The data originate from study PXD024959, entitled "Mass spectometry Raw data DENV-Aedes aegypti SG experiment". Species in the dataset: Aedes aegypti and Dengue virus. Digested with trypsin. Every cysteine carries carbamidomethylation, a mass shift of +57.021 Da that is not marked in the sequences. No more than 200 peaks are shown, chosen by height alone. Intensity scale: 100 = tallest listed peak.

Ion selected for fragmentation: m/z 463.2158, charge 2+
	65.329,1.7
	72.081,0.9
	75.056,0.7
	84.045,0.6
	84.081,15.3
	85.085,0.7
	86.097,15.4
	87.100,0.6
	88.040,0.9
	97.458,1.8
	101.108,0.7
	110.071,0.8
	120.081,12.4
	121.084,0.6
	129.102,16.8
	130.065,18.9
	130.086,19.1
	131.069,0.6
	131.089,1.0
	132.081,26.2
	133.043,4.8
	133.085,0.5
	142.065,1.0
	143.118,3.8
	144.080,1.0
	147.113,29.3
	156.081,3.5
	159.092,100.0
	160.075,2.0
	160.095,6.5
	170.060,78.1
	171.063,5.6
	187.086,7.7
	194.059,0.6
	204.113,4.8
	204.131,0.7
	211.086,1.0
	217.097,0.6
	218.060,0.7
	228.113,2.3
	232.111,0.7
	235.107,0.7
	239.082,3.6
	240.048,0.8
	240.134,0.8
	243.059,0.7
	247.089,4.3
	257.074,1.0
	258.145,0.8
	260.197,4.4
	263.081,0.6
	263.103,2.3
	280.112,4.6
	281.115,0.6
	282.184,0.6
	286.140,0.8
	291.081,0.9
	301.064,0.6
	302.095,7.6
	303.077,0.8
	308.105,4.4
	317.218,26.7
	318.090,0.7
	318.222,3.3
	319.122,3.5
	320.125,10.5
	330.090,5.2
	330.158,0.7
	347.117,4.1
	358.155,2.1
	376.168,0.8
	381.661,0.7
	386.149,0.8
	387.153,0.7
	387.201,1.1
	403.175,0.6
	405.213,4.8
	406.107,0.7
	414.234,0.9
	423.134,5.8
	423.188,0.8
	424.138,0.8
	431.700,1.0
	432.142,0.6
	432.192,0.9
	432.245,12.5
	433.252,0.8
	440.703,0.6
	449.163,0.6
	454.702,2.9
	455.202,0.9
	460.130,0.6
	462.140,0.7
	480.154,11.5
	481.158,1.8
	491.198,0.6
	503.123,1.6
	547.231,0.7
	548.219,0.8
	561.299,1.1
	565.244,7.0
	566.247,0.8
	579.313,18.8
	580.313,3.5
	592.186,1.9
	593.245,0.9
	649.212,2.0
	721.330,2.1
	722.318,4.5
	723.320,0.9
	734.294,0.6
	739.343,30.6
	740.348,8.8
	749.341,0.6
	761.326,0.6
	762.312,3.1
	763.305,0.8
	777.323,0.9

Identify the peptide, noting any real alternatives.
WCFDGIK
Assignment confidence: 0.99
Other contenders: none close

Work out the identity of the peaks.
ion	m/z
K-17 immonium	84.081
K-17 immonium 13C	85.085
L/I immonium	86.097
L/I immonium 13C	87.100
D immonium	88.040
K immonium	101.108
F immonium	120.081
F immonium 13C	121.084
y1-18	129.102
y1-17	130.086
y1-17 13C	131.089
C(cam) immonium	133.043
y1	147.113
W immonium	159.092
W immonium 13C	160.095
internal FD-28	235.107
y2	260.197
internal FD	263.103
internal CF-28	280.112
internal CF-28 13C	281.115
internal DGI	286.140
internal CF	308.105
y3	317.218
y3 13C	318.222
a2	319.122
internal FDG	320.125
b2	347.117
y4-18	414.234
internal CFD	423.134
internal CFD 13C	424.138
y4	432.245
y4 13C	433.252
parent-17^2	454.702
parent-17^2 13C	455.202
internal CFDG	480.154
internal CFDG 13C	481.158
y5-18	561.299
y5	579.313
y5 13C	580.313
y6-18	721.330
y6-17	722.318
y6-17 13C	723.320
y6	739.343
y6 13C	740.348

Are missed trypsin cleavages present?
None present.

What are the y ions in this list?
y1, y2, y3, y4, y5 and y6.